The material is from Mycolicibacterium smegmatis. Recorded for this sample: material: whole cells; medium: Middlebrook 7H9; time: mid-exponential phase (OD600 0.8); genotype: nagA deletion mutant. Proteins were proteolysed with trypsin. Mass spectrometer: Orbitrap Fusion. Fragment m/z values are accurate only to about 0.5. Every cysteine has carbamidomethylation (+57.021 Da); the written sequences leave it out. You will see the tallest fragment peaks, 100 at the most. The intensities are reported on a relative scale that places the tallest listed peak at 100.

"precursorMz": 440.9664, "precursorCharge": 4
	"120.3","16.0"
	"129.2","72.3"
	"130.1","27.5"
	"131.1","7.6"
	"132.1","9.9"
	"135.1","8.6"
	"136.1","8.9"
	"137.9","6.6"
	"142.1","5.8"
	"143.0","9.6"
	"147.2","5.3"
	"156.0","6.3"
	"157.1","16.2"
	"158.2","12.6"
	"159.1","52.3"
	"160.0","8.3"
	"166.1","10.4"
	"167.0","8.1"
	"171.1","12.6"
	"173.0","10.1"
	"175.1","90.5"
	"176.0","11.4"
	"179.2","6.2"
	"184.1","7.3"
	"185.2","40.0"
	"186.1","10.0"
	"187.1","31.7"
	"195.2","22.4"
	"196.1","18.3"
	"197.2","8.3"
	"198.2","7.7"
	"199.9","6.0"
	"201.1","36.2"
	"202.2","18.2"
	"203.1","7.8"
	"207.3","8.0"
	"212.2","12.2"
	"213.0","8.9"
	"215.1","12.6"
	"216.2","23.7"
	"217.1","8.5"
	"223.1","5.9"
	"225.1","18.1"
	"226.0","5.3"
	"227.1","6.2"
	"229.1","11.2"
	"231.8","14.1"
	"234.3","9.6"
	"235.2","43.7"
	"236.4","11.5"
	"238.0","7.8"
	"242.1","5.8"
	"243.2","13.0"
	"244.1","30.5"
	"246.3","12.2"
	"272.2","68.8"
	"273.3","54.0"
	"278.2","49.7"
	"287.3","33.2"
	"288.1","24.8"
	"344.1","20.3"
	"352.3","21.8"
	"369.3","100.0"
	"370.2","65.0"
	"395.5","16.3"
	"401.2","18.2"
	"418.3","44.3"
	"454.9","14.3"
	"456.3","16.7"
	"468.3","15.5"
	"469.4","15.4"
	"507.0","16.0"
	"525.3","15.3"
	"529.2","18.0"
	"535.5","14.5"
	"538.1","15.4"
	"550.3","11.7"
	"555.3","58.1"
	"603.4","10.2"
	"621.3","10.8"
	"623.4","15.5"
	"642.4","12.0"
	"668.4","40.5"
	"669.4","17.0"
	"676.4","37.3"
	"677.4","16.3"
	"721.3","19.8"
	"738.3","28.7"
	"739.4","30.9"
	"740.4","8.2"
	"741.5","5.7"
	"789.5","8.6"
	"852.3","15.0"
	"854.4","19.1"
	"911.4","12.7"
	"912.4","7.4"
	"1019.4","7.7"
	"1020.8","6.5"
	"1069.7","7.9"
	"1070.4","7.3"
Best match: APHSPMAGTGWLHGWR, probability 99%
Modified residues: none | Calculated mass: 1759.8365 Da | Matched intensity: 24% | Cleavages seen: 9 of 15 | Protein match: Gamma-glutamylcyclotransferase (MSMEG_1734, A0QT68) | Protein positions: 20-35 | Observed mass: 1759.836 Da
Identified fragments: 175.1 -> y(1) | 555.3 -> y(4) | 159.1 -> immonium W | 278.2 -> a(3) or y(4)++ | 418.3 -> y(3) | 668.4 -> y(5) | 854.4 -> y(6) | 401.2 -> y(3)-NH3 | 669.4 -> y(5) isotope | 157.1 -> y(1)-H2O | 507.0 -> y(8)++ | 535.5 -> y(9)++ | 911.4 -> y(7) | 621.3 -> b(6) | 1069.7 -> y(9) | 912.4 -> y(7) isotope